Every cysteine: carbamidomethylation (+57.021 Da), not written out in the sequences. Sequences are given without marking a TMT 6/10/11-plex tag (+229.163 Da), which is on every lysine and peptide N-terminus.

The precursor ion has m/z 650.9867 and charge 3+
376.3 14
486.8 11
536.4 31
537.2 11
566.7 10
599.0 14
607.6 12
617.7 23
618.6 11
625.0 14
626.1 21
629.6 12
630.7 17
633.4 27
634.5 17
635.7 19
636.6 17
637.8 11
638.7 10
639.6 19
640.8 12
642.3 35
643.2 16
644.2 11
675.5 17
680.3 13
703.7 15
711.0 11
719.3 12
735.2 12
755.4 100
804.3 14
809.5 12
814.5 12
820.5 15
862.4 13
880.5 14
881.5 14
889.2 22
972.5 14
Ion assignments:
ion	m/z
b7++	536.4
y5-H2O	633.4
b5	809.5
y7	880.5
b13++	889.2
b6	972.5
Peptide call: YMEVGYVDNTEFVR
Reliability: 60%
Precursor neutral mass: 1949.938 Da

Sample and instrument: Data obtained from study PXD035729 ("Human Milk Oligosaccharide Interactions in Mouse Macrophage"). Derived from Mus musculus. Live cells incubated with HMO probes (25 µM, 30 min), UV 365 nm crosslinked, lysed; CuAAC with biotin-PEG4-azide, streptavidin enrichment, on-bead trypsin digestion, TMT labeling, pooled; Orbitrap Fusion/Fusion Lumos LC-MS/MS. Experimental condition: strain: RAW 264.7; material: macrophage cells; extract: streptavidin enrichment of probe-crosslinked proteins. Digestion was done with trypsin. Ion dissociation was performed by CID. Low-resolution MS/MS; allow 0.5 m/z on fragment masses.